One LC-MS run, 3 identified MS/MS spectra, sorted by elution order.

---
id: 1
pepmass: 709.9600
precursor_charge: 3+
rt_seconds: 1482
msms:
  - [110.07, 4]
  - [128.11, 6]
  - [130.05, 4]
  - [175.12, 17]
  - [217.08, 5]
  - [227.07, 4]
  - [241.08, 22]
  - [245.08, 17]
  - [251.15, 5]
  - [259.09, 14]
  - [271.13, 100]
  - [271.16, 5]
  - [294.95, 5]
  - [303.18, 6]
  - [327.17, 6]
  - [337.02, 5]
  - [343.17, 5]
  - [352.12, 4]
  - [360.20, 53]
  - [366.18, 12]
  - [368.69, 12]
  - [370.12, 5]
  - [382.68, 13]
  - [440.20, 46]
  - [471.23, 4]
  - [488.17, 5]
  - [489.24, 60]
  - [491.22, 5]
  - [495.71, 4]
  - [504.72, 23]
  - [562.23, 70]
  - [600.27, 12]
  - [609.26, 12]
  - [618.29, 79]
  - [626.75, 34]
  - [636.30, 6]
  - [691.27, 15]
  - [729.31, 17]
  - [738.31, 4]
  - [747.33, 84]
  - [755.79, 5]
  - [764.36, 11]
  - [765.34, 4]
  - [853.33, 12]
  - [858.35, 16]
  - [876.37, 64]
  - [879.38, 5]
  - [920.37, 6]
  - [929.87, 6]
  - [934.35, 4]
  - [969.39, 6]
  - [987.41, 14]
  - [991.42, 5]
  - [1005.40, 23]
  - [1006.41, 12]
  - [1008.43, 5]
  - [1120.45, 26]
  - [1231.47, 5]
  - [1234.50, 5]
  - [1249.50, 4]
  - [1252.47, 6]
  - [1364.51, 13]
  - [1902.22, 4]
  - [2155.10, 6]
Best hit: [+42.0106]-DLIHDQDEDEEEEEGQR
P(correct): 99%
Measured neutral mass: 2126.858 Da
Identified fragments: immonium H = 110.07; a1 = 130.05; y1 = 175.12; int(DE-CO) = 217.08; int(DE-H2O) = 227.07; int(EE-H2O) = 241.08; int(DE) = 245.08; int(IH) = 251.15; int(EE) = 259.09; b2 = 271.13; y2 = 303.18; y3-NH3 = 343.17; y3 = 360.20; int(IHD) = 366.18; b6²⁺ = 382.68; b7²⁺ = 440.20; y4-H2O = 471.23; int(DQDE) = 488.17; y4 = 489.24; b8-H2O²⁺ = 495.71; b8²⁺ = 504.72; b9²⁺ = 562.23; y5-H2O = 600.27; y5 = 618.29; b10²⁺ = 626.75; b5 = 636.30; b11²⁺ = 691.27; y6-H2O = 729.31; y6 = 747.33; b12²⁺ = 755.79; b6 = 764.36; y7-H2O = 858.35; y7 = 876.37; b7 = 879.38; y15-H2O²⁺ = 920.37; y8-H2O = 987.41; b8 = 1008.43; y9 = 1120.45; y10-H2O = 1231.47; b10-H2O = 1234.50; y10 = 1249.50; y11 = 1364.51

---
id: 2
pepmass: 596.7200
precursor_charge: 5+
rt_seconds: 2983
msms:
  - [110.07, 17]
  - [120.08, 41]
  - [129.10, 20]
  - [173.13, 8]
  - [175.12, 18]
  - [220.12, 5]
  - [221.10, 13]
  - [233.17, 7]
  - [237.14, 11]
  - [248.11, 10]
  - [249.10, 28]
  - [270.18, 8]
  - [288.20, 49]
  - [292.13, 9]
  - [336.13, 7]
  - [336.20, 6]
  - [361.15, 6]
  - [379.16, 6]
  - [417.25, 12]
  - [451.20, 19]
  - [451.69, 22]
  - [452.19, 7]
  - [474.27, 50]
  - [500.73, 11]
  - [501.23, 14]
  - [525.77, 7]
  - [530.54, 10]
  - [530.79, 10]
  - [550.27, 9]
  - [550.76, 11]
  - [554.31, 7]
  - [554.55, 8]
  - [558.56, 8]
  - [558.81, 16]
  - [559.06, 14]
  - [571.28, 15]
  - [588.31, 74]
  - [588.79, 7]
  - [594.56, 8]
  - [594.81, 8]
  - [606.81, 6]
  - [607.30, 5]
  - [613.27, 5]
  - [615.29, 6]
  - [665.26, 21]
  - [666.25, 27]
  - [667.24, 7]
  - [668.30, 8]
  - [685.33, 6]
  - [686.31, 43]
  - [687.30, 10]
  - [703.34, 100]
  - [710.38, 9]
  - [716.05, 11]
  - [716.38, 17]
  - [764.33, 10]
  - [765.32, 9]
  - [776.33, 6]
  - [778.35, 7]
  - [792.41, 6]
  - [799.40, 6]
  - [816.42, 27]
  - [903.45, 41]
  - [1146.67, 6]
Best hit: QHSSQDVHVVLKLWKSGFSLDNGELR
P(correct): 90%
Measured neutral mass: 2978.564 Da
Identified fragments: immonium H = 110.07; immonium F = 120.08; y1 = 175.12; int(VH) = 237.14; b2-H2O = 248.11; b2-NH3 = 249.10; y2 = 288.20; int(SGF) = 292.13; b3-NH3 = 336.13; int(VHV) = 336.20; int(SGFS) = 379.16; y3 = 417.25; b8-H2O²⁺ = 451.20; b8-NH3²⁺ = 451.69; y4 = 474.27; b9-H2O²⁺ = 500.73; b9-NH3²⁺ = 501.23; y9²⁺ = 525.77; b10-H2O²⁺ = 550.27; b10-NH3²⁺ = 550.76; y5-NH3 = 571.28; y5 = 588.31; y11-H2O²⁺ = 588.79; b11-H2O²⁺ = 606.81; b11-NH3²⁺ = 607.30; b6-H2O = 665.26; b6-NH3 = 666.25; y6-H2O = 685.33; y6-NH3 = 686.31; y6 = 703.34; b7-H2O = 764.33; b7-NH3 = 765.32; y7-NH3 = 799.40; y7 = 816.42; y8 = 903.45

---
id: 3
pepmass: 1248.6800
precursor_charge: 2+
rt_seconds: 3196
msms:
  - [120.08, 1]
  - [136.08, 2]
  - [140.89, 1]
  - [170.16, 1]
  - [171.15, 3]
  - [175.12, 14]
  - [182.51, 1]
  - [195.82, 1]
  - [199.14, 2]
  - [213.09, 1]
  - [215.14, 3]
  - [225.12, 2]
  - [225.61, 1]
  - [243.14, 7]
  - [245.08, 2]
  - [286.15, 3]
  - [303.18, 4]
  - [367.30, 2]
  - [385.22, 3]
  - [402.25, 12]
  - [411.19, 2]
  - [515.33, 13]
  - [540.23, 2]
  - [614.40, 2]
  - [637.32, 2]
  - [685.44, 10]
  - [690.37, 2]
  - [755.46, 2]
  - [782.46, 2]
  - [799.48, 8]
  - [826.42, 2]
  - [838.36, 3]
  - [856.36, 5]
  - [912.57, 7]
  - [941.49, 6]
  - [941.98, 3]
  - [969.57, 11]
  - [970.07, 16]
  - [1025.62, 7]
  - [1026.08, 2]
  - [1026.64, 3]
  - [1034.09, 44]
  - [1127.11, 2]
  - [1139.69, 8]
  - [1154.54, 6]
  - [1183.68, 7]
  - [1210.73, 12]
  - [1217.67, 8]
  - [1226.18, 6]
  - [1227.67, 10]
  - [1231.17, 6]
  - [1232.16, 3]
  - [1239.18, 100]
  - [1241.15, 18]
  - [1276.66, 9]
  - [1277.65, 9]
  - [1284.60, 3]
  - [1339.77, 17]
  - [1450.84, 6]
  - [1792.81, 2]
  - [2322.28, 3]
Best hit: ELADESQTLK[+42.0106]EANLLNAVIVQR
P(correct): 90%
Measured neutral mass: 2495.345 Da
Identified fragments: y1 = 175.12; a2 = 215.14; b2-H2O = 225.12; b2 = 243.14; y2-NH3 = 286.15; y2 = 303.18; y3-NH3 = 385.22; y3 = 402.25; b4-H2O = 411.19; y4 = 515.33; b5-H2O = 540.23; y5 = 614.40; y6 = 685.44; y7-NH3 = 782.46; y7 = 799.48; b8-H2O = 856.36; y8 = 912.57; b17²⁺ = 941.98; y18-NH3²⁺ = 1026.08; y10 = 1139.69; y11 = 1210.73; y12 = 1339.77

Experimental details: Derived from Homo sapiens. Proteins were subjected to digestion with trypsin. The fragmentation method was HCD.